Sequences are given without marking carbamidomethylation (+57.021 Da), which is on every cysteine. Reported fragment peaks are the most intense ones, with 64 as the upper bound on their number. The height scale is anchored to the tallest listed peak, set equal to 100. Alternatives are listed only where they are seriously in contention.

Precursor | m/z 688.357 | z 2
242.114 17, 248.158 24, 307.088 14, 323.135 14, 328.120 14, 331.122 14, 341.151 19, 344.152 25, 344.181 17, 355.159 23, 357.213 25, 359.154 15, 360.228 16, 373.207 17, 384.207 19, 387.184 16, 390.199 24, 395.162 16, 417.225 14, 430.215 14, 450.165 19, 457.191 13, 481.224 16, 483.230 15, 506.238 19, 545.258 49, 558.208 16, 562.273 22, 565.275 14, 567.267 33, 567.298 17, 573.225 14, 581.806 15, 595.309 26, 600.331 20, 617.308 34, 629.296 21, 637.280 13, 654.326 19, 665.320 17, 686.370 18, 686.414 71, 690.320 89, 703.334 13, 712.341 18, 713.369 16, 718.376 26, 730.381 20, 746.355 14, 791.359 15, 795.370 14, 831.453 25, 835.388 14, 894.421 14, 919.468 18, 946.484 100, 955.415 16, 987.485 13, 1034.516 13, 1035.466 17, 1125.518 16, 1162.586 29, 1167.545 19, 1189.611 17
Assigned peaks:
y2	248.158
b5	545.258
y10++	595.309
y6	718.376
y7	831.453
y8	946.484
y10	1189.611
Plausible peptides:
#1 SVDKDLQNIDTK: 0.90
Monoisotopic mass: 1374.6991 Da; Share of listed intensity explained: 19%; Cleavages seen: 5 of 11; Observed mass: 1374.699 Da

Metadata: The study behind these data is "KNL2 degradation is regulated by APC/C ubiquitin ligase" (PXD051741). The sample was taken from Arabidopsis thaliana. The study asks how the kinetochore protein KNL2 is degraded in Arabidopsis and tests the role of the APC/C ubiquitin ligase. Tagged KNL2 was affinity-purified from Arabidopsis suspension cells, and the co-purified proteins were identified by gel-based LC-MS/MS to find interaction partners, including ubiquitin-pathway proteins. The sample: extract: IgG bead affinity purification, in-gel tryptic digest. Proteins were proteolysed with trypsin. The data come from maXis.